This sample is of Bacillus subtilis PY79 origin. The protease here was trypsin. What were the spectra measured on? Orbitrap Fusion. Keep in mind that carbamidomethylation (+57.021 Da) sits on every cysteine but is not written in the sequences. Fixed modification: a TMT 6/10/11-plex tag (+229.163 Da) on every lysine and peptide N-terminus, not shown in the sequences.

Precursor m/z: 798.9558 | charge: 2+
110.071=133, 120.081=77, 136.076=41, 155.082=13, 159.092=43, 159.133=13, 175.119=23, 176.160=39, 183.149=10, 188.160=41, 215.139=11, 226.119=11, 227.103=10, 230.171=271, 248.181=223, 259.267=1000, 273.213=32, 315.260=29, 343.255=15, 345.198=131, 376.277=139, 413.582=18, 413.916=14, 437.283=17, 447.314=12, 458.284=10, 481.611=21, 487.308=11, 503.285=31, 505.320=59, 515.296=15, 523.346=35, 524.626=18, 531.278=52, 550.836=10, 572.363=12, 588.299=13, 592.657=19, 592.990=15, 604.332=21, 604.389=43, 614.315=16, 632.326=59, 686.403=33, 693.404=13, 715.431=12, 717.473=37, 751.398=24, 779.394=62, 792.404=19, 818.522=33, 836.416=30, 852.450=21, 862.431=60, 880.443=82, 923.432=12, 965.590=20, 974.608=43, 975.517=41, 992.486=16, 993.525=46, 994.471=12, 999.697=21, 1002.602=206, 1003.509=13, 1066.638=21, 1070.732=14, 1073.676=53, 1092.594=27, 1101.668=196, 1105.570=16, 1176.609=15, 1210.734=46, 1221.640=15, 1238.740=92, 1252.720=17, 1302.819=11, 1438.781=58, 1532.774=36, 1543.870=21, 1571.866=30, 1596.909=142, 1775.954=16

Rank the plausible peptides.
DWTFTLVEK (prob. 99%)

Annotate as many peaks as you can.
120.081 imm F | 159.092 imm W | 230.171 cleaved tag | 345.198 b1+ | 376.277 y1+ | 487.308 y2-H2O+ | 503.285 a2+ | 505.320 y2+ | 531.278 b2+ | 604.332 a3+ | 604.389 y3+ | 614.315 b3-H2O+ | 632.326 b3+ | 717.473 y4+ | 751.398 a4+ | 779.394 b4+ | 818.522 y5+ | 852.450 a5+ | 862.431 b5-H2O+ | 880.443 b5+ | 965.590 y6+ | 975.517 b6-H2O+ | 993.525 b6+ | 1066.638 y7+ | 1092.594 b7+ | 1221.640 b8+ | 1252.720 y8+ | 1596.909 precursor+

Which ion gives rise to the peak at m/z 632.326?
Ion: b3+. m/z: 632.326. Corresponds to the first 3 residues (DWT), charge 1+.

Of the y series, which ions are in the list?
y1, y2, y3, y4, y5, y6, y7 and y8.

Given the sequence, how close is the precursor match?
That is an error of +0.3 ppm, since the calculated m/z is 798.9555.

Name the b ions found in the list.
b1, b2, b3, b4, b5, b6, b7 and b8.